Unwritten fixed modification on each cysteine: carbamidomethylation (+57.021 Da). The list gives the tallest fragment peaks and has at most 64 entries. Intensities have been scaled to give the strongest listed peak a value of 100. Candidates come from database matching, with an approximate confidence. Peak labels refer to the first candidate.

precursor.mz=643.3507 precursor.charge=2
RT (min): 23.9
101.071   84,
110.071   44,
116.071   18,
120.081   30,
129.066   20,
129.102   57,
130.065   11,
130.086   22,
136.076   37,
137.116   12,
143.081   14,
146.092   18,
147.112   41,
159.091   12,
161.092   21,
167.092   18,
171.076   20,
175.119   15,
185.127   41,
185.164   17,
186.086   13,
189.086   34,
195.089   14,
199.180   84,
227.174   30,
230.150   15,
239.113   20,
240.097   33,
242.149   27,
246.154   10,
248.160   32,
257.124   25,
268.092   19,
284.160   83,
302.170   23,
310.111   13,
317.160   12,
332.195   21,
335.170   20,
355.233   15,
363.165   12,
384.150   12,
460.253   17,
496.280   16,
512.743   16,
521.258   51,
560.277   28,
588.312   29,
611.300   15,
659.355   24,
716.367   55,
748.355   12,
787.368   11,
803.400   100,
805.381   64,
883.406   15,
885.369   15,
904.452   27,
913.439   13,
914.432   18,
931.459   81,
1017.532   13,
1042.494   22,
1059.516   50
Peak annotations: 185.127: y1; 332.195: y2; 460.253: y3; 588.312: y4; 716.367: y6; 803.400: y7; 931.459: y8; 1059.516: y9; 227.174: b2; 355.233: b3; 914.432: y8-NH3; 1042.494: y9-NH3; 521.258: y9-H2O++; 199.180: a2; 257.124: GAQ internal; 101.071: imm(Q); 120.081: imm(F)
Ranking:
1. LLQQSGAQQFR(+10.01) (0.99)
PTMs: a heavy SILAC label on R11; Molecular formula: C49[13C]6H90N14[15N]4O17; Precursor mass error: +4.2 ppm; Intensity explained: 42%; Backbone bonds with an ion: 8 of 10; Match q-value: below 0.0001; Source protein: UAP56-interacting factor (FYTTD1, Q96QD9); Taxon: Homo sapiens; Neutral mass: 1284.687 Da; Order not fixed by the main ion series: G6-A7

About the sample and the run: The sample material stems from Homo sapiens. Experimental condition: strain: HEK293T; material: nuclear extract pull-down; extract: mononucleosome pull-down, in-gel digest; bait: H2AK119ub1 mononucleosome and unmodified H2A mononucleosome mixed. The enzyme used for digestion was trypsin. Setup: Q Exactive, HCD.